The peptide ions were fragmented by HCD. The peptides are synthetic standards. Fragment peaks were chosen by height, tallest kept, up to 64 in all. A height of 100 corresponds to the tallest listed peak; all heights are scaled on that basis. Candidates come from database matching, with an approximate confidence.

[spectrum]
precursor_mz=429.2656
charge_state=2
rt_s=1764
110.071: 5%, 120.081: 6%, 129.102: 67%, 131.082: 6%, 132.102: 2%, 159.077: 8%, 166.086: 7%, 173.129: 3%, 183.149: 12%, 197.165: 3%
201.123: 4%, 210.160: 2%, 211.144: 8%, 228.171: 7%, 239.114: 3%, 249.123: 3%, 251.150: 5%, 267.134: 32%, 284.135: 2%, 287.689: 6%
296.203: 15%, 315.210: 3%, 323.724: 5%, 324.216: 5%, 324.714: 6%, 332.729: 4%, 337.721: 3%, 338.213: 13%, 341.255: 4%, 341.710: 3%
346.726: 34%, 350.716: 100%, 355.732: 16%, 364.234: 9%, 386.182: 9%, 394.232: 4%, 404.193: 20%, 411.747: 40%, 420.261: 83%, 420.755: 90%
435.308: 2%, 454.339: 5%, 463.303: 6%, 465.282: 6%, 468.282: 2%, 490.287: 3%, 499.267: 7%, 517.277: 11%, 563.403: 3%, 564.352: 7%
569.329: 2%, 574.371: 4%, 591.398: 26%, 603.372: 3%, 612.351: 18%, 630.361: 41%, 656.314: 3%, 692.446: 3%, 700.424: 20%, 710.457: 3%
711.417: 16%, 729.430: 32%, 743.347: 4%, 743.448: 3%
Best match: KVILHTF
Confidence: confident, 99%
PTMs: none | Molecular formula: C42H68N10O9 | Calculated monoisotopic mass: 856.5171 Da | Precursor mass error: -0.5 ppm | Intensity explained: 61% | Bond coverage: 6 of 6
Peak labels:
166.086,y1
267.134,y2
404.193,y3
517.277,y4
630.361,y5
729.430,y6
228.171,b2
341.255,b3
454.339,b4
591.398,b5
296.203,b5(2+)
692.446,b6
346.726,b6(2+)
249.123,y2-18
386.182,y3-18
499.267,y4-18
612.351,y5-18
711.417,y6-18
210.160,b2-18
211.144,b2-17
574.371,b5-17
287.689,b5-17(2+)
337.721,b6-18(2+)
338.213,b6-17(2+)
563.403,a5
420.261,precursor-18(2+)
420.755,precursor-17(2+)
239.114,internal HT
251.150,internal LH
364.234,internal ILH
463.303,internal VILH
465.282,internal ILHT
110.071,immonium H
120.081,immonium F